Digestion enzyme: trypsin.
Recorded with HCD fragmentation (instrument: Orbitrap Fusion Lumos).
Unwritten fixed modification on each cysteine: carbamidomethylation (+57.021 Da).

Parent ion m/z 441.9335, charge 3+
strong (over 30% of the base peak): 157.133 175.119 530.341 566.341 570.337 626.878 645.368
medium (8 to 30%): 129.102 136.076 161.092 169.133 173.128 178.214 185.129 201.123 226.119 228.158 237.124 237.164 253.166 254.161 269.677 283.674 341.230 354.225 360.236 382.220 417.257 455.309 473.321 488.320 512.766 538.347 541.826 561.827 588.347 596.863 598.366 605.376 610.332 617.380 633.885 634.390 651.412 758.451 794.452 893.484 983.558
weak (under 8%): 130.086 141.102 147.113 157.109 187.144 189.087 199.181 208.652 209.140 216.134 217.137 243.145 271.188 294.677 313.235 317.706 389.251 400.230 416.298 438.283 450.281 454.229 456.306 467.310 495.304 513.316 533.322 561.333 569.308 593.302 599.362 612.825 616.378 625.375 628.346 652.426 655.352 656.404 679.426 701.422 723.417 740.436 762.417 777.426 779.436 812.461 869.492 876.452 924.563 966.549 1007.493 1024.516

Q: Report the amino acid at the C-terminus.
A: Arginine, i.e. R.

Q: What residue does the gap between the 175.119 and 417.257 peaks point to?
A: A residue mass of 242.138, that of lysine (K) with a diglycine remnant of ubiquitin, matches the observed gap of 242.138.

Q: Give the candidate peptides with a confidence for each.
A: AIRPQIDLK(+114.04)R, 99%

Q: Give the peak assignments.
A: b5 = 566.341 | y4 = 645.368 | a2 = 157.133 | y8++ = 570.337 | y3 = 530.341 | y9++ = 626.878 | y1 = 175.119 | y2 = 417.257 | a5 = 538.347 | b7 = 794.452 | b3 = 341.230 | internal RP = 254.161 | y5 = 758.451 | y8-NH3++ = 561.827 | b2 = 185.129 | internal RPQ = 382.220 | internal PQ = 226.119 | b5++ = 283.674 | y7 = 983.558 | y4-NH3 = 628.346 | y2-NH3 = 400.230 | b7-NH3 = 777.426 | y6-NH3 = 869.492 | y3-NH3 = 513.316 | y1-H2O = 157.109 | y8-H2O++ = 561.333 | internal IRPQ = 495.304 | b6 = 679.426 | b4 = 438.283 | internal PQID = 454.229 | y5-H2O = 740.436 | a3 = 313.235

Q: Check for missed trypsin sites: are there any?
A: It has none.

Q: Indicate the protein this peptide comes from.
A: DNA-dependent protein kinase catalytic subunit (PRKDC, P78527), residues 255 to 264.